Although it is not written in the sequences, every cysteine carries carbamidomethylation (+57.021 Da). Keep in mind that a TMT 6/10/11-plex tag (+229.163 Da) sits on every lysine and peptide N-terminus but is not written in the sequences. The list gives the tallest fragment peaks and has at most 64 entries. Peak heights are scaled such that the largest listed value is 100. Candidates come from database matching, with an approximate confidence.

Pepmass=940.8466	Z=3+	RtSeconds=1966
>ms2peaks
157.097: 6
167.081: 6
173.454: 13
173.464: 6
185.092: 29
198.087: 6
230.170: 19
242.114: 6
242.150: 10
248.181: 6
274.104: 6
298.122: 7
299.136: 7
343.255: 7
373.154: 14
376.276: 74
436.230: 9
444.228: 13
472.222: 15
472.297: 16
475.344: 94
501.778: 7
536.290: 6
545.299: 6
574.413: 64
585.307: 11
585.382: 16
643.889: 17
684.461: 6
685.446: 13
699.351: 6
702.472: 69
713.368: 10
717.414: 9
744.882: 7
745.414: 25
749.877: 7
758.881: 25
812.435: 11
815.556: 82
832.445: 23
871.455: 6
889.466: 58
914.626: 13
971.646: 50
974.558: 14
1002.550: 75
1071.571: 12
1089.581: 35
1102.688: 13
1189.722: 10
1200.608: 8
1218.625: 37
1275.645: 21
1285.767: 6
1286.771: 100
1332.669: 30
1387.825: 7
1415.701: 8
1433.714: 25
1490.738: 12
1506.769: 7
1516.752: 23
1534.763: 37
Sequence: IELCSGLSEGGTTPSMGVLQVVK (confidence 0.99)
Calculated monoisotopic mass: 2819.5178 Da
Explained intensity: 87%
Bond coverage: 22 of 22
From protein: Copper homeostasis protein cutC homolog (CUTC, Q9NTM9)
Location: 49-71
Taxon: Homo sapiens
Observed mass: 2819.518 Da
Peak identities: 157.097 internal GV; 167.081 internal PS-H2O; 185.092 internal PS; 230.170 tag ion; 242.150 internal LQ; 274.104 internal SEG; 343.255 b1; 373.154 internal PSMG; 376.276 y1; 472.222 internal PSMGV; 472.297 b2; 475.344 y2; 574.413 y3; 585.307 internal PSMGVL; 585.382 b3; 643.889 y10++; 684.461 y4-H2O; 685.446 y4-NH3; 702.472 y4; 717.414 a4; 745.414 b4; 815.556 y5; 832.445 b5; 871.455 b6-H2O; 889.466 b6; 914.626 y6; 971.646 y7; 974.558 a7; 1002.550 b7; 1071.571 b8-H2O; 1089.581 b8; 1102.688 y8; 1189.722 y9; 1200.608 b9-H2O; 1218.625 b9; 1275.645 b10; 1286.771 y10; 1332.669 b11; 1387.825 y11; 1415.701 b12-H2O; 1433.714 b12; 1506.769 a13; 1516.752 b13-H2O; 1534.763 b13

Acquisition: Taxon: Homo sapiens. Enzyme used for proteolysis: trypsin. The instrument in this experiment was Orbitrap Fusion; ions were fragmented by HCD.